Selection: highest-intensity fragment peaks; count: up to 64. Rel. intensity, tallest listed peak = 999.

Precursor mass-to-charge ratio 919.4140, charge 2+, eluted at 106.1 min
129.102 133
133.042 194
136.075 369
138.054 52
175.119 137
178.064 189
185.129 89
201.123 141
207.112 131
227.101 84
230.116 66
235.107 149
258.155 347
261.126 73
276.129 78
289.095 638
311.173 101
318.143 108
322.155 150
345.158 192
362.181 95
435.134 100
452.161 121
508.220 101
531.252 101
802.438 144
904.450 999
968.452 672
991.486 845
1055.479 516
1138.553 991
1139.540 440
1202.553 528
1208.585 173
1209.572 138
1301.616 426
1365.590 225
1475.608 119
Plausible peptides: {"ALC(cam)QYFSPYLSADM(ox)R": "99%"}
Modified residues: carbamidomethylation on C3 and oxidation on M14
Chemical formula: C81H120N20O25S2
Mass error: -2.2 ppm
Ion assignments: 175.119 (y1), 322.155 (y2), 508.220 (y4), 968.452 (y8), 1055.479 (y9), 1202.553 (y10), 185.129 (b2), 345.158 (b3), 258.155 (y2-CH4SO), 531.252 (y5-CH4SO), 904.450 (y8-CH4SO), 991.486 (y9-CH4SO), 1138.553 (y10-CH4SO), 1301.616 (y11-CH4SO), 452.161 (int(C(cam)QY)), 133.042 (immonium C(cam)), 136.075 (immonium Y)

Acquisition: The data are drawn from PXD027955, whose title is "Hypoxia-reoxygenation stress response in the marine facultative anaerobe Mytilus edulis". The sample originates from Mytilus edulis. Experimental condition: material: digestive gland mitochondria; extract: phosphoprotein enrichment; treatment: normoxic control. The protease here was trypsin. The experiment used Q Exactive as its mass spectrometer.